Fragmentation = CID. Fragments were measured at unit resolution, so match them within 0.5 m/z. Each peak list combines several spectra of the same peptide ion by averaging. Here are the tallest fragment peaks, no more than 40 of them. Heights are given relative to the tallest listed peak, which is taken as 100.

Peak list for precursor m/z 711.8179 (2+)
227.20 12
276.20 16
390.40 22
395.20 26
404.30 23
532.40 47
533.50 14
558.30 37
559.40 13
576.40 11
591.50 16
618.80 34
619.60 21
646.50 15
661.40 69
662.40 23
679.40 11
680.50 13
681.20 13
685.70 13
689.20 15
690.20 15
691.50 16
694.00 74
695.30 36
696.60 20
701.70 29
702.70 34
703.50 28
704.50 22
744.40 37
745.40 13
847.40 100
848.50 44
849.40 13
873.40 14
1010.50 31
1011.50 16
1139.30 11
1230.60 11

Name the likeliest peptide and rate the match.
EGPEYWEQQTR (confidence 99%)

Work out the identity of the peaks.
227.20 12 ?
276.20 16 y2
390.40 22 ?
395.20 26 b4-H2O
404.30 23 y3
532.40 47 y4
533.50 14 y4 13C
558.30 37 b5-H2O
559.40 13 b5-H2O 13C
576.40 11 b5
591.50 16 ?
618.80 34 y9++
619.60 21 ?
646.50 15 ?
661.40 69 y5
662.40 23 y5 13C
679.40 11 ?
680.50 13 ?
681.20 13 ?
685.70 13 ?
689.20 15 ?
690.20 15 ?
691.50 16 ?
694.00 74 ?
695.30 36 ?
696.60 20 ?
701.70 29 ?
702.70 34 precursor-H2O++
703.50 28 ?
704.50 22 ?
744.40 37 b6-H2O
745.40 13 b6-H2O 13C
847.40 100 y6
848.50 44 y6 13C
849.40 13 ?
873.40 14 b7-H2O
1010.50 31 y7
1011.50 16 y7 13C
1139.30 11 ?
1230.60 11 b10-H2O

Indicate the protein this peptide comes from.
RT1 class I histocompatibility antigen, AA alpha chain (P16391), residues 79 to 89.

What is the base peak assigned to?
The annotation at m/z 847.40 is y6, which stands for the last 6 residues (WEQQTR), charge 1+.

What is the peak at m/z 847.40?
That's y6 at m/z 847.40, in other words the last 6 residues (WEQQTR), charge 1+.

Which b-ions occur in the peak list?
b5.